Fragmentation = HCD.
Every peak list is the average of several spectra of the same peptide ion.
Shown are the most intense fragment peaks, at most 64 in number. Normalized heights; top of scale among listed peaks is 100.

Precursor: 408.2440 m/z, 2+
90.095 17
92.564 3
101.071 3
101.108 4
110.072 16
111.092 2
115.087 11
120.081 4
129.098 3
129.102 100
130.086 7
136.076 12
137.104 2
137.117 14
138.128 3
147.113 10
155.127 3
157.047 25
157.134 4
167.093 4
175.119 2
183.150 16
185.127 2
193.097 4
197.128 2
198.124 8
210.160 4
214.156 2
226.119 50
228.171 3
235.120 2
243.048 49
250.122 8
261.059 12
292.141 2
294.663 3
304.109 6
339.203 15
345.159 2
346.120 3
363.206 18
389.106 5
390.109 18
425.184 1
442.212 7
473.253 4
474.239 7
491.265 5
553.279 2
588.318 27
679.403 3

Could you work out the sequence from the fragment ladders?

Since the precursor at m/z 408.2440 has charge 2+, its neutral mass is 814.473 Da.

y series read C-terminus first; origin at water plus a proton (19.018):
y1 147.113: +128.095 = K
y2 250.122: +103.009 = C
y3 363.206: +113.084 = L/I
y4 491.265: +128.059 = Q
y5 588.318: +97.053 = P
Gap between the last y ion and the whole peptide (MH+): 227.16 = a gap consistent with K + V

These singly charged ions give only part of the sequence: [227.16 Da]PQLCK. Each L may be isoleucine.

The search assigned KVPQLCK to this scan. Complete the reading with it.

The gap of 227.16 is KV, calculated 227.163.
Calculated mass 814.473 Da; observed 814.473 Da.

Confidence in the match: confident, 99%
What each peak is: 147.113 is y1, 250.122 is y2, 363.206 is y3, 491.265 is y4, 588.318 is y5, 294.663 is y5^2, 228.171 is b2, 129.102 is y1-H2O, 130.086 is y1-NH3, 473.253 is y4-H2O, 474.239 is y4-NH3, 210.160 is b2-H2O, 101.108 is a1, 101.071 is Imm-Q